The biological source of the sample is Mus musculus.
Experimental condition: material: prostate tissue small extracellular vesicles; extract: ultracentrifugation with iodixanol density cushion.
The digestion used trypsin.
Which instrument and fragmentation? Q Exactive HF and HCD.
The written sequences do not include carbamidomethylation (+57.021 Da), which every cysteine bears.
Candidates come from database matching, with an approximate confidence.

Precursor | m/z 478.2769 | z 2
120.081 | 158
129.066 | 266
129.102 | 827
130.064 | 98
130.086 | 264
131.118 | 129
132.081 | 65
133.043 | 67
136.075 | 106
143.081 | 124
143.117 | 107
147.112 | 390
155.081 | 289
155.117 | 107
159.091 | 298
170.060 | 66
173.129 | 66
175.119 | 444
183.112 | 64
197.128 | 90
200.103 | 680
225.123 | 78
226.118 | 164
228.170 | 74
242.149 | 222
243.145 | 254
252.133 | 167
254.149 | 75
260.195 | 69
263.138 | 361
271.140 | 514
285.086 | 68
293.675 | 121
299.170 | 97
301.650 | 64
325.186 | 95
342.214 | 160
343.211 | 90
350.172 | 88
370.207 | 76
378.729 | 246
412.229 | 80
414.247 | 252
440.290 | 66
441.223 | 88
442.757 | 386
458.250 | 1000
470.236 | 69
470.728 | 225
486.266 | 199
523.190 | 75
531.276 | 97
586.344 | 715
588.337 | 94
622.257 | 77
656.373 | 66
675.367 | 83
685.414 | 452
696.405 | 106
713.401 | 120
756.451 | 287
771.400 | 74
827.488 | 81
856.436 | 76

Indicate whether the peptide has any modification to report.
Nope.

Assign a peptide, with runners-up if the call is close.
AGAAVKPWR [99%]

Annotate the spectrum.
{"175.119": "y1", "458.250": "y3", "586.344": "y4", "293.675": "y4 2+", "685.414": "y5", "343.211": "y5 2+", "756.451": "y6", "378.729": "y6 2+", "827.488": "y7", "414.247": "y7 2+", "442.757": "y8 2+", "129.066": "b2", "200.103": "b3", "271.140": "b4", "370.207": "b5", "441.223": "y3-NH3", "243.145": "a4", "342.214": "a5", "143.081": "AA internal", "228.170": "VK internal", "242.149": "AAV internal", "299.170": "GAAV internal", "159.091": "immonium W"}

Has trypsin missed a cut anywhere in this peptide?
Zero.

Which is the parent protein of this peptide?
Mucin-2 (Fcgbp, E9Q9C6), residues 2282 to 2290; number of other genes with the same peptide: 1.